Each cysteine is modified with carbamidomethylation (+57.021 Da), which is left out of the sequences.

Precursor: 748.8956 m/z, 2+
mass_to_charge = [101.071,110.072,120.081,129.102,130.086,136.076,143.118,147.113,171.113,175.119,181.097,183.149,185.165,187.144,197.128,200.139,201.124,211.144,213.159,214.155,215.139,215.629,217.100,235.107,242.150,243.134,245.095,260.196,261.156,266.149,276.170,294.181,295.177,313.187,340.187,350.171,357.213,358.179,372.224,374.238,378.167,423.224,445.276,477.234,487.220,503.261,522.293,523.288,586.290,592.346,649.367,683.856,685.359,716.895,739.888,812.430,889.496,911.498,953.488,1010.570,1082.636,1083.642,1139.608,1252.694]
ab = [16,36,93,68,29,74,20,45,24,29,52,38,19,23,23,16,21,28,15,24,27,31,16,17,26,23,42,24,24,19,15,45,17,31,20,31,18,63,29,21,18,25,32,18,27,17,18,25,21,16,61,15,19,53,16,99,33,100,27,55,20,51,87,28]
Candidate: M[+15.9949]PLEVVYGFANLK - 50%; M[+15.9949]PIEVVYGFANLK - 50%
The sequence fits with Ile and with Leu.
Ion assignments for the leading candidate: y(1) (147.113); y(2) (260.196); y(3) (374.238); y(4) (445.276); y(5) (592.346); y(6) (649.367); y(7) (812.430); y(8) (911.498); y(9) (1010.570); y(10) (1139.608); y(11) (1252.694); b(2) (245.095); b(3) (358.179); b(4) (487.220); b(5) (586.290); b(6) (685.359); y(1)-H2O (129.102); y(1)-NH3 (130.086); y(3)-NH3 (357.213); b(2)-CH4SO (181.097); b(3)-CH4SO (294.181); b(4)-CH4SO (423.224); b(5)-CH4SO (522.293); a(2) (217.100); parent-CH4SO^2 (716.895); parent-H2O^2 (739.888); int PL-CO (183.149); int PL (211.144); int LE-CO (215.139); int LE (243.134); int PLE (340.187); immonium F (120.081); immonium Y (136.076)

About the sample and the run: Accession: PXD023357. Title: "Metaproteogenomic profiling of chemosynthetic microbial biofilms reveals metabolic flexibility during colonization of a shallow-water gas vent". The sample: organism: microbial mat metagenome (Epsilon- and Gammaproteobacteria); material: filamentous microbial biofilm; setting: shallow-water marine gas vent, about 3 m depth; extract: total protein, Laemmli buffer and urea, in-gel trypsin digest; method: label-free nanoLC-MS/MS, C18, Q Exactive HF, data-dependent acquisition. The digestion used trypsin.